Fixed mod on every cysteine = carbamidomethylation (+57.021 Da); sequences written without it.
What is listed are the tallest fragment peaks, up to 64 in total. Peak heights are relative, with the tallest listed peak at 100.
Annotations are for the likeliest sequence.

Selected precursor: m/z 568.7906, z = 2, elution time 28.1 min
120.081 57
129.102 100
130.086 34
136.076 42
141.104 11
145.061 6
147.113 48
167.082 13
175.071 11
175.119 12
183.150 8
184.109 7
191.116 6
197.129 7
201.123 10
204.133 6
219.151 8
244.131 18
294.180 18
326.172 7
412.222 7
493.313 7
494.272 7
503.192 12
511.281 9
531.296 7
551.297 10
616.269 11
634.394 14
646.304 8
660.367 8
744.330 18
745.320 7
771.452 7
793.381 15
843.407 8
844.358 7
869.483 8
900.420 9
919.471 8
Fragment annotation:
y1 +K: 147.11
y2 +F: 294.18
y5 +LQV: 634.39
y6 +H: 771.45
y8^2 +SY: 511.28
b4: 503.19
b5 +L: 616.27
b6 +Q: 744.33
b7 +V: 843.41
y1-18: 129.10
y1-17: 130.09
a2: 175.07
imm F: 120.08
imm Y: 136.08
Best candidate: DSYHLQVFK (high)
Calculated mass: 1135.5662 Da; Bond coverage: 7 of 8; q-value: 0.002; Peptide ends: one end was not made by the enzyme

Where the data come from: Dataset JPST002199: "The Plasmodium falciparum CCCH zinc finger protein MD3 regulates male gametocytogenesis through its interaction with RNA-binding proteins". Sample conditions: organism: Plasmodium falciparum. Digested with trypsin. MS/MS fragmentation: HCD.